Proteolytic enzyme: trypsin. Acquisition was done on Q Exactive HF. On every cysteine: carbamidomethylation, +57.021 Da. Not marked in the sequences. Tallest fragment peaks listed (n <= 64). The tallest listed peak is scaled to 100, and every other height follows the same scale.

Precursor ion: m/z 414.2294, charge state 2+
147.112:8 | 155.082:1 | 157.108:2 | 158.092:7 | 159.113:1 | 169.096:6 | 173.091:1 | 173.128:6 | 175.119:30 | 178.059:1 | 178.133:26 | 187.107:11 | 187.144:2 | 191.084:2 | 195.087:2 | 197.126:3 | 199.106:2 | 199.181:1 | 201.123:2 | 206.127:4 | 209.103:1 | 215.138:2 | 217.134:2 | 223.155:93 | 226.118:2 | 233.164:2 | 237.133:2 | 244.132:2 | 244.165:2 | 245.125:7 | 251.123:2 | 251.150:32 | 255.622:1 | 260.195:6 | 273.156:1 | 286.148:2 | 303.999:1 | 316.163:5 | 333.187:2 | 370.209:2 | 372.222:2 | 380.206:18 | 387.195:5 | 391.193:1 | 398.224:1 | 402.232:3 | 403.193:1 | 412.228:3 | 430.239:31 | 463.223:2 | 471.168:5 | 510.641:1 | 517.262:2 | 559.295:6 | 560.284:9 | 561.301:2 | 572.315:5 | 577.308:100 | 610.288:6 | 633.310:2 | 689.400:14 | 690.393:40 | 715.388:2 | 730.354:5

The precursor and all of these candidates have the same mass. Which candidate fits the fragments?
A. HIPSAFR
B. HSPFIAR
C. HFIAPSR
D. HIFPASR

Option: D; peptide: HIFPASR. How many b and y ions match? 4 for A, 2 for B, 4 for C and 6 for D.

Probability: 0.99
Annotated peaks: y5 577.308; a2 223.155; y6 690.393; b2 251.150; y4 430.239; y1 175.119; b3-H2O 380.206; y5-NH3 560.284; y2-NH3 245.125; y1-NH3 158.092; y5-H2O 559.295; int PA 169.096; y3-NH3 316.163; y4-H2O 412.228; y3 333.187; y1-H2O 157.108